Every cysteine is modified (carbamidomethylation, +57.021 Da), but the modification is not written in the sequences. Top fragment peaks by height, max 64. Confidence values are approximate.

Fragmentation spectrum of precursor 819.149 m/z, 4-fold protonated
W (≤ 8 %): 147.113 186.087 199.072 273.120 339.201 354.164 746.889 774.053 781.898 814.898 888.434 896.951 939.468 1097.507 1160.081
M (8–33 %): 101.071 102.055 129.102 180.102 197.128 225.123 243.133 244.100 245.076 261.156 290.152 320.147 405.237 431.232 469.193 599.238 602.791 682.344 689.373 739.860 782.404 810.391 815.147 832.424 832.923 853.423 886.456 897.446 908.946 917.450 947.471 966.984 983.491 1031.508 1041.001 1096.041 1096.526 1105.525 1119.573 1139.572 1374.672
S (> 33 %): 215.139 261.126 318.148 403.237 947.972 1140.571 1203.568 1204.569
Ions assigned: 682.344 y12(2+); 739.860 y13(2+); 853.423 y16(2+); 917.450 y17(2+); 966.984 y18(2+); 1031.508 y19(2+); 1096.041 y20(2+); 1160.081 y21(2+); 886.456 y24(3+); 273.120 b3; 1204.569 y10-NH3; 602.791 y10-NH3(2+); 908.946 y17-NH3(2+); 199.072 b2-NH3; 599.238 b6-H2O; 101.071 a1; 814.898 prec-NH3(4+); 339.201 int(PLQ); 102.055 imm E; 815.147 prec-NH3(4+) M+1
First choice: QSGQTDPLQKEEVQAGVDAANSAAQQYQRR [good, 90%]
Mods: none | Formula: C134H217N45O51 | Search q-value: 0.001 | Order taken from the database: Q1-G3, Q4-D6, P7-Q9, A15-V17, A19-R30

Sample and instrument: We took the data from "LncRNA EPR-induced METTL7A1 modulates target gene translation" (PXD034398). Source species: Mus musculus. Digestion protease: trypsin. Instrument = Q Exactive.